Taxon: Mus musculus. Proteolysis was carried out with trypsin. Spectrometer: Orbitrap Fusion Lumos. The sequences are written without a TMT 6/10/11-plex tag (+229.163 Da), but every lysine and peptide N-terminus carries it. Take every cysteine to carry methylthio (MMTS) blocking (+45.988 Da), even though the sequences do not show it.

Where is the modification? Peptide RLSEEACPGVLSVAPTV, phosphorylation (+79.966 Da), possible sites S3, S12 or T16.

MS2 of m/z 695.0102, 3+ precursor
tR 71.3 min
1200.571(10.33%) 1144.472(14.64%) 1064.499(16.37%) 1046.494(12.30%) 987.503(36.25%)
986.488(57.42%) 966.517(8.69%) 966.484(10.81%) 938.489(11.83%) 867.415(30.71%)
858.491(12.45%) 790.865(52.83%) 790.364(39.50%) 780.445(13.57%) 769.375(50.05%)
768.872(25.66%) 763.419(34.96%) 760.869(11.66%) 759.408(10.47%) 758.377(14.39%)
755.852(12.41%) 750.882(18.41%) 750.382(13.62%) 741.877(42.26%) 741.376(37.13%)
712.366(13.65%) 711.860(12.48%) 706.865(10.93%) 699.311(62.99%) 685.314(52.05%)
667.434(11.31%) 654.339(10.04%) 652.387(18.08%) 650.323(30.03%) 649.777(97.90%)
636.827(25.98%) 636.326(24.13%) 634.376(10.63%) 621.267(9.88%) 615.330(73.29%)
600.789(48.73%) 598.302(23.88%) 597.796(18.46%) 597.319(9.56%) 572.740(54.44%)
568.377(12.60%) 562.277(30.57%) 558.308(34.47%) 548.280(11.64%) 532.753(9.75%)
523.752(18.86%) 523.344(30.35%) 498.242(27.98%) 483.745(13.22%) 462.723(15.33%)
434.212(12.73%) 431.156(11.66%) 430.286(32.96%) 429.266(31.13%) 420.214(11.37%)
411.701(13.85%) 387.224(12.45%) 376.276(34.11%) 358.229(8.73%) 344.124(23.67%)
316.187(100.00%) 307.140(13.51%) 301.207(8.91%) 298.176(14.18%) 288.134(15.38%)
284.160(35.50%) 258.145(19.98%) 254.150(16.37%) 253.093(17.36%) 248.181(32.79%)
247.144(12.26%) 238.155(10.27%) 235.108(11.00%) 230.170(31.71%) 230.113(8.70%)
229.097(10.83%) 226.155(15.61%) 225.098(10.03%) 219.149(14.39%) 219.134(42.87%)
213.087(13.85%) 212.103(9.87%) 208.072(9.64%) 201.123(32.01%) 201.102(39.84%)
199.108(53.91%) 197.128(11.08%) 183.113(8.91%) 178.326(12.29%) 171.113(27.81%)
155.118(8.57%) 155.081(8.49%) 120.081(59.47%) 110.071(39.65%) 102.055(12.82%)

Agreement with b7++ at 572.740, b9++ at 649.777 and b10++ at 699.311 is found for S3 but not for S12. Ion(s) y3 at 316.187, b9++ at 649.777 and b10++ at 699.311: match for S3, no match for T16. S3 is the site: RLS[Phospho]EEACPGVLSVAPTV.

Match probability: 99%
What each peak is: y2 (219.134), y3 (316.187), y4 (387.224), b5++ (462.723), b6++ (498.242), b7 (1144.472), b7++ (572.740), b8++ (621.267), b9++ (649.777), b10++ (699.311), b11++ (755.852), y2-H2O (201.123), y3-H2O (298.176), b3-H3PO4 (568.377), b7-H3PO4 (1046.494), b7-H3PO4++ (523.752), b9-H3PO4 (1200.571), b9-H3PO4++ (600.789), b10-H3PO4++ (650.323), b11-H3PO4++ (706.865), b12-H3PO4++ (750.382), b12-H2O++ (790.364), int PGV (254.150), int SVA (258.145), imm. E (102.055), whole tag (230.170), b12-H3PO4++ M+1 (750.882), b12-H2O++ M+1 (790.865)